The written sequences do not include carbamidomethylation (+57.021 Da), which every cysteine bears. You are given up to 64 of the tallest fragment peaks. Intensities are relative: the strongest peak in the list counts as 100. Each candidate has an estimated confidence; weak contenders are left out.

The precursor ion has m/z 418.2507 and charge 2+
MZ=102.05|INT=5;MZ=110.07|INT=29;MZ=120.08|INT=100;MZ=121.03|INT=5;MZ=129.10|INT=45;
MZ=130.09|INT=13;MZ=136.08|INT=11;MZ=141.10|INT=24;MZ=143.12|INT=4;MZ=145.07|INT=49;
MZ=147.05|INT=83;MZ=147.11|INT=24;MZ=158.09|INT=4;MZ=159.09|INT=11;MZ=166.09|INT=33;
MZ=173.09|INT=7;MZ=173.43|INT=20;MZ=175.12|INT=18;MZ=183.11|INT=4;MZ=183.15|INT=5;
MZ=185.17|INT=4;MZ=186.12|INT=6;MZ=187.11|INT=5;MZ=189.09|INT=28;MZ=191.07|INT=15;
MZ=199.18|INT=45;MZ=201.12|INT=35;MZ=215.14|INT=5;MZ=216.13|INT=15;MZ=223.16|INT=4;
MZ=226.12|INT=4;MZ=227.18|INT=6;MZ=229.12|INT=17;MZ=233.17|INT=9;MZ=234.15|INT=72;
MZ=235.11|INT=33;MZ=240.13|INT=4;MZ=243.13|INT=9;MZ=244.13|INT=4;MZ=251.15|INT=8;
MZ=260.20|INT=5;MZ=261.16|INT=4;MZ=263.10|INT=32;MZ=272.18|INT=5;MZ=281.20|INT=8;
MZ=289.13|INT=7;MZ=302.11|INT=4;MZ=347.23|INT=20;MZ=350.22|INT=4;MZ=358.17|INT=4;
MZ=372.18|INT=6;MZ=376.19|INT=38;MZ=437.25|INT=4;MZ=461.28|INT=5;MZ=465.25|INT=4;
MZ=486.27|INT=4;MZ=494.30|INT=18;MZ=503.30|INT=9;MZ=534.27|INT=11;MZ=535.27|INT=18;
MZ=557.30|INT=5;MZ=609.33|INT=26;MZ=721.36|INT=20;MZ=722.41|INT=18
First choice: ILDFISK (prob. 0.95)
Formula: C40H66N8O11
Annotated peaks:
MZ=102.05|INT=5 (unknown);MZ=110.07|INT=29 (unknown);MZ=120.08|INT=100 (imm. F);MZ=121.03|INT=5 (unknown);MZ=129.10|INT=45 (y1-H2O);
MZ=130.09|INT=13 (y1-NH3);MZ=136.08|INT=11 (unknown);MZ=141.10|INT=24 (unknown);MZ=143.12|INT=4 (unknown);MZ=145.07|INT=49 (unknown);
MZ=147.05|INT=83 (unknown);MZ=147.11|INT=24 (y1);MZ=158.09|INT=4 (unknown);MZ=159.09|INT=11 (unknown);MZ=166.09|INT=33 (unknown);
MZ=173.09|INT=7 (unknown);MZ=173.43|INT=20 (unknown);MZ=175.12|INT=18 (unknown);MZ=183.11|INT=4 (unknown);MZ=183.15|INT=5 (unknown);
MZ=185.17|INT=4 (unknown);MZ=186.12|INT=6 (unknown);MZ=187.11|INT=5 (unknown);MZ=189.09|INT=28 (unknown);MZ=191.07|INT=15 (unknown);
MZ=199.18|INT=45 (a2);MZ=201.12|INT=35 (unknown);MZ=215.14|INT=5 (unknown);MZ=216.13|INT=15 (y2-H2O);MZ=223.16|INT=4 (unknown);
MZ=226.12|INT=4 (unknown);MZ=227.18|INT=6 (b2);MZ=229.12|INT=17 (unknown);MZ=233.17|INT=9 (unknown);MZ=234.15|INT=72 (y2);
MZ=235.11|INT=33 (unknown);MZ=240.13|INT=4 (unknown);MZ=243.13|INT=9 (unknown);MZ=244.13|INT=4 (unknown);MZ=251.15|INT=8 (unknown);
MZ=260.20|INT=5 (unknown);MZ=261.16|INT=4 (unknown);MZ=263.10|INT=32 (unknown);MZ=272.18|INT=5 (unknown);MZ=281.20|INT=8 (unknown);
MZ=289.13|INT=7 (unknown);MZ=302.11|INT=4 (unknown);MZ=347.23|INT=20 (y3);MZ=350.22|INT=4 (unknown);MZ=358.17|INT=4 (unknown);
MZ=372.18|INT=6 (unknown);MZ=376.19|INT=38 (internal LDF);MZ=437.25|INT=4 (unknown);MZ=461.28|INT=5 (unknown);MZ=465.25|INT=4 (unknown);
MZ=486.27|INT=4 (unknown);MZ=494.30|INT=18 (y4);MZ=503.30|INT=9 (unknown);MZ=534.27|INT=11 (unknown);MZ=535.27|INT=18 (unknown);
MZ=557.30|INT=5 (unknown);MZ=609.33|INT=26 (y5);MZ=721.36|INT=20 (unknown);MZ=722.41|INT=18 (y6)

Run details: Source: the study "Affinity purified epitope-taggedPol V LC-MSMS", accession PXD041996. Sample source (organism): Arabidopsis thaliana. RNA polymerase V was affinity purified from an Arabidopsis thaliana T87 cell line stably expressing FLAG-tagged NRPE1 and analysed by LC-MS/MS to confirm its subunit composition, supporting a cryo-EM structure of the Pol V elongation complex bound to KTF1. A single run was acquired. The sample: strain: T87 cell line; material: cultured cells; genotype: stably expressing 3xFLAG-10xHis-NRPE1 and GFP; extract: anti-FLAG affinity purified Pol V complex; medium: JPL3 medium. The digestion used trypsin. Measured on Q Exactive (HCD).